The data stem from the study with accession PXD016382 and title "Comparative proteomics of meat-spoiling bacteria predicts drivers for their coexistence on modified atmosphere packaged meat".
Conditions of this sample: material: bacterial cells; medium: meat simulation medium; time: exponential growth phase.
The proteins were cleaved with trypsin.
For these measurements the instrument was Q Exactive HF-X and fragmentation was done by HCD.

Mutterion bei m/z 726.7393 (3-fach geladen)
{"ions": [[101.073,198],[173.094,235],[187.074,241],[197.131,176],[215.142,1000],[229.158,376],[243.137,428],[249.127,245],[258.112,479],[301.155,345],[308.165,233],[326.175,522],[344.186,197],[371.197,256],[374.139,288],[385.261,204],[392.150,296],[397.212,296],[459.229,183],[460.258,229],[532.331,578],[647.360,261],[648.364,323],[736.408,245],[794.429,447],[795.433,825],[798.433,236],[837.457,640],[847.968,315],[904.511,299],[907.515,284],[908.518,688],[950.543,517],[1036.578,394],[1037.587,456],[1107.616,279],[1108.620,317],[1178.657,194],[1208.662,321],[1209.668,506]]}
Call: DAALLVDESVQHAVIETVIR
Confidence in the match: probable
PTMs: none
Error: +12.3 ppm
Cleavages seen: 5 of 19
Observed mass: 2177.196 Da
Ion assignments: 798.433 y14++, 847.968 y15++, 904.511 y16++, 187.074 b2, 258.112 b3, 371.197 b4, 101.073 Q immonium